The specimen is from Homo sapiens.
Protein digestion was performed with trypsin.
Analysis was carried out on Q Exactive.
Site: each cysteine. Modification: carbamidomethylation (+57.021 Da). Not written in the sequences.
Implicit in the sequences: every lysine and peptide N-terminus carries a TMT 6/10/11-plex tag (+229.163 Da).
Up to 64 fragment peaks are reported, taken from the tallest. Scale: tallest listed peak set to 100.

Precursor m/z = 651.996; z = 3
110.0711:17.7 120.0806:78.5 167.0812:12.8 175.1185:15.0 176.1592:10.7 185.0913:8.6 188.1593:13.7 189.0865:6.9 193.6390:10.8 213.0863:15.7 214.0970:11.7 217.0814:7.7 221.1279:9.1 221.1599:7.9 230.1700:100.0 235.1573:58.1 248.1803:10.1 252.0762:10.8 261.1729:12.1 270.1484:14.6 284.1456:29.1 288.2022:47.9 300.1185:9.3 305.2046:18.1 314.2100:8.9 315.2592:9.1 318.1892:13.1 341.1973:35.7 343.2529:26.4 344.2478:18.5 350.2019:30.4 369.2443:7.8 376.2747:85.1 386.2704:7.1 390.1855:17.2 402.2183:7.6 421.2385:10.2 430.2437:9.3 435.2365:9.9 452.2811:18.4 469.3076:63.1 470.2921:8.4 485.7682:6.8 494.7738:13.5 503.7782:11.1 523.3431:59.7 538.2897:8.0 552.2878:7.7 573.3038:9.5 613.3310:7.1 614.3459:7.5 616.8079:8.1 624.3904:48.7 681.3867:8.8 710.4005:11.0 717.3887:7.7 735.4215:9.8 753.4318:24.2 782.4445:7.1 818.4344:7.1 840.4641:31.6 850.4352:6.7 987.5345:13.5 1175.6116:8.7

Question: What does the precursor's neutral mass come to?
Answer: 1952.966 Da, calculated as (m/z − 1.00728) × 3.

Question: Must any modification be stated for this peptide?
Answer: Yes, as follows: phosphorylation on T2.

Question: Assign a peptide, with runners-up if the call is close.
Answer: RT[Phospho]PDSTFSETFK
Reliability: confident

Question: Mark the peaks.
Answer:
- y1, 376.2747
- y2, 523.3431
- y3, 624.3904
- y4, 753.4318
- y5, 840.4641
- y6, 987.5345
- y8, 1175.6116
- b1, 386.2704
- b1^2, 193.6390
- b2^2, 284.1456
- b4^2, 390.1855
- y4-18, 735.4215
- b2-98, 469.3076
- b2-98^2, 235.1573
- b4-98, 681.3867
- b4-98^2, 341.1973
- b6-98^2, 435.2365
- b8-98^2, 552.2878
- b9-98^2, 616.8079
- PD-28 internal, 185.0913
- ST internal, 189.0865
- PD internal, 213.0863
- SE internal, 217.0814
- PDS internal, 300.1185
- imm. F, 120.0806
- cleaved tag, 230.1700

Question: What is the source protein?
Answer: Grainyhead-like protein 1 homolog (GRHL1, Q9NZI5), residues 207 to 218.